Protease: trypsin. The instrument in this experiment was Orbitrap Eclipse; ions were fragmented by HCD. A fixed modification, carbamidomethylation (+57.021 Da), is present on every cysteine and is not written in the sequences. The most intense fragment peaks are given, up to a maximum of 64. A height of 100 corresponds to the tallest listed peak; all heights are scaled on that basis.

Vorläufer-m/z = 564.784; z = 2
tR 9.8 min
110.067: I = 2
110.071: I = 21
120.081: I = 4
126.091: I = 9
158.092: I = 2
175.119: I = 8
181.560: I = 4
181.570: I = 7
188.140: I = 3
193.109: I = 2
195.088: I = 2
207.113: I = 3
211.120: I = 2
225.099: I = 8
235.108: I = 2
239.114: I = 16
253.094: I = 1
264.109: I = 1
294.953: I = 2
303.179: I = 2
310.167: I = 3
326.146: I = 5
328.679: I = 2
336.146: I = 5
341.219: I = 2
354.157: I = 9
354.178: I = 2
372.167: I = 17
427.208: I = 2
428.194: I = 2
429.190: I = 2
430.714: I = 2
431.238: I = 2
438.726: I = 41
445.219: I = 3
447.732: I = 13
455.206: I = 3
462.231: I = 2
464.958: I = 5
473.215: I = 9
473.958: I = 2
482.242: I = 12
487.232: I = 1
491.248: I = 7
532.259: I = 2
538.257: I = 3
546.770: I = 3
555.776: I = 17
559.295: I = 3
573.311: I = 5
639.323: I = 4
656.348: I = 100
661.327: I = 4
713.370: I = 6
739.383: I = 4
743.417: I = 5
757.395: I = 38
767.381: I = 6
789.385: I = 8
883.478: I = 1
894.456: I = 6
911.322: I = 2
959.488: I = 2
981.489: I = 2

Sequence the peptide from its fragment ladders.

The 2+ precursor at m/z 564.784 corresponds to a neutral mass of 1127.553 Da.

y series, read from the C-terminus, starting from water plus a proton (19.018):
y1 175.119: +156.101 = R
y2 303.179: +128.060 = Q
y3 431.238: +128.059 = Q
y4 559.295: +128.057 = Q
y5 656.348: +97.053 = P
y6 757.395: +101.047 = T
y7 894.456: +137.061 = H
y8 981.489: +87.033 = S
From the final y ion to the whole peptide (MH+): 147.07 = F

b series | from N-terminus | start H+ (1.007):
b2 235.108: +234.101 = a gap that fits A + Y, or F + S, or H + P (order open)
b3 372.167: +137.059 = H
b4 473.215: +101.048 = T

The peptide that matches is FSHTPQQQR, with a calculated mass of 1127.547 Da.

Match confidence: near certain
What each peak is: 110.071 immonium H, 120.081 immonium F, 158.092 y_1-NH3, 175.119 y_1, 207.113 a_2, 211.120 HT-CO internal, 225.099 SH internal, 235.108 b_2, 239.114 HT internal, 303.179 y_2, 326.146 SHT internal, 328.679 y_5++, 354.157 b_3-H2O, 354.178 PQQ internal, 372.167 b_3, 431.238 y_3, 438.726 y_7-H2O++, 445.219 a_4, 447.732 y_7++, 455.206 b_4-H2O, 473.215 b_4, 482.242 y_8-H2O++, 491.248 y_8++, 555.776 parent-H2O++, 559.295 y_4, 639.323 y_5-NH3, 656.348 y_5, 739.383 y_6-H2O, 757.395 y_6, 894.456 y_7, 981.489 y_8